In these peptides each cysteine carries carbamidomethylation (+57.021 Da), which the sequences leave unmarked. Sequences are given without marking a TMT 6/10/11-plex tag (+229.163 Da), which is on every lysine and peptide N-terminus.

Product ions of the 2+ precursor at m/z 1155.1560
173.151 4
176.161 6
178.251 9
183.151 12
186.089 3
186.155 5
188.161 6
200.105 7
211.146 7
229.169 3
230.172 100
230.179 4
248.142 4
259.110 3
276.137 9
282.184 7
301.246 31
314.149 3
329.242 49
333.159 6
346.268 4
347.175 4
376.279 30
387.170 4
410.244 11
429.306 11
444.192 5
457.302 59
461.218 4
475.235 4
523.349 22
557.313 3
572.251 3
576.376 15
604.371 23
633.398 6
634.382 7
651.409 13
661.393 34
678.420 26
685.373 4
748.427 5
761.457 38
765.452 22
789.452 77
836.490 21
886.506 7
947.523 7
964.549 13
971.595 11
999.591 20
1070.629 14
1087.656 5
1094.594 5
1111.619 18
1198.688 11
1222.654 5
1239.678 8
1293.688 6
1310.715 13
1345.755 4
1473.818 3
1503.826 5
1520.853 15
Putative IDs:
1) VQFGQPIAQFQANQFK	firm
Modified residues: only the fixed ones
Error: +10.4 ppm
Backbone bonds with an ion: 15 of 15
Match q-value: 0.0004
Stretches of unproven order: none
Fragment annotation: 376.279 (y1), 523.349 (y2), 651.409 (y3), 765.452 (y4), 836.490 (y5), 964.549 (y6), 1111.619 (y7), 1239.678 (y8), 1310.715 (y9), 1520.853 (y11), 329.242 (b1), 457.302 (b2), 604.371 (b3), 661.393 (b4), 789.452 (b5), 886.506 (b6), 999.591 (b7), 1070.629 (b8), 1198.688 (b9), 1345.755 (b10), 1473.818 (b11), 633.398 (y3-H2O), 634.382 (y3-NH3), 748.427 (y4-NH3), 947.523 (y6-NH3), 1094.594 (y7-NH3), 1222.654 (y8-NH3), 1293.688 (y9-NH3), 1503.826 (y11-NH3), 301.246 (a1), 429.306 (a2), 576.376 (a3), 761.457 (a5), 971.595 (a7), 183.151 (int. PI-CO), 186.089 (int. GQ), 200.105 (int. AQ), 211.146 (int. PI), 248.142 (int. QF-CO), 276.137 (int. QF), 282.184 (int. PIA), 314.149 (int. QAN), 333.159 (int. QFG), 347.175 (int. AQF), 410.244 (int. QPIA), 461.218 (int. QFGQ), 475.235 (int. AQFQ), 557.313 (int. PIAQF), 685.373 (int. PIAQFQ), 230.172 (intact tag)

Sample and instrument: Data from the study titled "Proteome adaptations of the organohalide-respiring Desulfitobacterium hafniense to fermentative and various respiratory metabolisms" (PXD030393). The specimen is from Desulfitobacterium hafniense DCB-2. Experimental condition: strain: DCB-2; material: cells; extract: OFF-Gel peptide fraction; fraction: 12. Protein digestion was performed with trypsin. MS2 spectra: HCD, acquired on Orbitrap Fusion Lumos.